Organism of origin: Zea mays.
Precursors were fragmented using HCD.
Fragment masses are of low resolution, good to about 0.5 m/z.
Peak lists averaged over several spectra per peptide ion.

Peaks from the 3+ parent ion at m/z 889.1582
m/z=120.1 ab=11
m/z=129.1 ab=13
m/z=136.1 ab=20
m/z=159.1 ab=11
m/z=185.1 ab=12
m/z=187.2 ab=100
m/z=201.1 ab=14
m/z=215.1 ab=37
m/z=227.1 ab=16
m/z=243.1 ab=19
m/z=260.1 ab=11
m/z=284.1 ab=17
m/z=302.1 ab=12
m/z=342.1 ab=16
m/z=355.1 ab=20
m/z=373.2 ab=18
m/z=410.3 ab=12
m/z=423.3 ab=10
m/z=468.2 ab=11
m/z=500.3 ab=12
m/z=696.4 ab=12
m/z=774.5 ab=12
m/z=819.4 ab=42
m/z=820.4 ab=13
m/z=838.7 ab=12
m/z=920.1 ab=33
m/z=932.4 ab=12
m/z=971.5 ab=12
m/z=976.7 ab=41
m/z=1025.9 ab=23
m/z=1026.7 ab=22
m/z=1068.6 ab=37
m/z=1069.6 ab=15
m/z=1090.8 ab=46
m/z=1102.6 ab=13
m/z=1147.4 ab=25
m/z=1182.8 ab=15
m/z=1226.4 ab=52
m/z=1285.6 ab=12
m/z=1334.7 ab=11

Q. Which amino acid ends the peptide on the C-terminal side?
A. Lysine, written K.

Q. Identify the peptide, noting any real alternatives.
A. TLSALEVLYELVEHPHSNIFLLK
Confidence: 0.99
Could also be: nothing close

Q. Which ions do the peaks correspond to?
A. 260.1 y2, 971.5 y8, 1068.6 y9, 1334.7 y11, 838.7 y14^2, 920.1 y15^2, 976.7 y16^2, 1025.9 y17^2, 1090.8 y18^2, 1182.8 y20^2, 1226.4 y21^2, 215.1 b2, 302.1 b3, 129.1 y1-H2O, 243.1 y2-NH3, 284.1 b3-H2O, 468.2 b5-H2O, 696.4 b7-H2O, 187.2 a2, 355.1 b4-H2O or y3-H2O, 373.2 b4 or y3, 1147.4 y19^2 or b20^2, 120.1 immonium F, 136.1 immonium Y, 1069.6 y9 M+1

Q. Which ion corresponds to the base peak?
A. The peak at m/z 187.2 belongs to a2, i.e. the first 2 residues (TL), charge 1+, minus CO.

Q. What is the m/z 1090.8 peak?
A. The ion at m/z 1090.8 is y18^2, corresponding to the last 18 residues (EVLYELVEHPHSNIFLLK), charge 2+.

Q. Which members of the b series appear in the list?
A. b2 and b3.

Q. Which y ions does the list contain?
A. y2, y8, y9, y11, y14, y15, y16, y17, y18, y20 and y21.